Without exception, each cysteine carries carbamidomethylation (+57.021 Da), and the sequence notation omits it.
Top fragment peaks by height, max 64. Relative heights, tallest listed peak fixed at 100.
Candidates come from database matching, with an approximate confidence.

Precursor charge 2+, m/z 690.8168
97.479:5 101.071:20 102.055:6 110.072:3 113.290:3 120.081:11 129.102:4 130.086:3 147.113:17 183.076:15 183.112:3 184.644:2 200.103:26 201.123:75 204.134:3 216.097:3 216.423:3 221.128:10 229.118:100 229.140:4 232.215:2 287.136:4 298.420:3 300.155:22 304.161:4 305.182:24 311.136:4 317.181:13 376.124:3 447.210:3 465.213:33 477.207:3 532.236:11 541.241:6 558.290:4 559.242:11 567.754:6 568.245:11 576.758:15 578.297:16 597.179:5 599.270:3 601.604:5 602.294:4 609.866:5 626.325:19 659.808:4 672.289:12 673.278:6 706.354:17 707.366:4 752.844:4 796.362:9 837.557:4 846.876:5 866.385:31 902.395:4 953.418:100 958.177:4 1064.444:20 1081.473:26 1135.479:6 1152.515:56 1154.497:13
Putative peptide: VEAQSCQLCGTK
How sure: confident
Other candidates: none
PTMs: only the fixed ones | Chemical formula: C54H93N17O21S2 | Calculated monoisotopic mass: 1379.6173 Da | Share of listed intensity explained: 75% | Protein match: PR domain zinc finger protein 15 (PRDM15, P57071) | Position in protein: 856-867 | Taxon: Homo sapiens | Neutral mass: 1379.619 Da | Order not fixed by the main ion series: V1-E2, G10-T11
Explained peaks: 101.07 (immonium Q), 102.06 (immonium E), 129.10 (y(1)-H2O), 130.09 (y(1)-NH3), 147.11 (y(1)), 200.10 (AQ internal), 201.12 (a(2)), 216.10 (QS internal), 229.12 (b(2)), 287.14 (AQS internal), 300.16 (b(3)), 305.18 (y(3)), 465.21 (y(4)), 532.24 (y(9)-H2O++), 541.24 (y(9)++), 567.75 (y(10)-H2O++), 568.25 (y(10)-NH3++), 576.76 (y(10)++), 578.30 (y(5)), 706.35 (y(6)), 866.39 (y(7)), 953.42 (y(8)), 1064.44 (y(9)-NH3), 1081.47 (y(9)), 1135.48 (y(10)-NH3), 1152.52 (y(10))

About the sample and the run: Taxon: Homo sapiens. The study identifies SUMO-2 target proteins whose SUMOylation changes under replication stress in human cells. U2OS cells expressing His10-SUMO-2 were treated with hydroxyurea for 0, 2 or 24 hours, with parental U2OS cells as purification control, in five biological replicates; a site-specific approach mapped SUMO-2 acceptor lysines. Conditions of this sample: strain: U2OS; extract: His10-SUMO-2 conjugate purification (denaturing). Proteolytic enzyme: trypsin. Fragmentation method: HCD.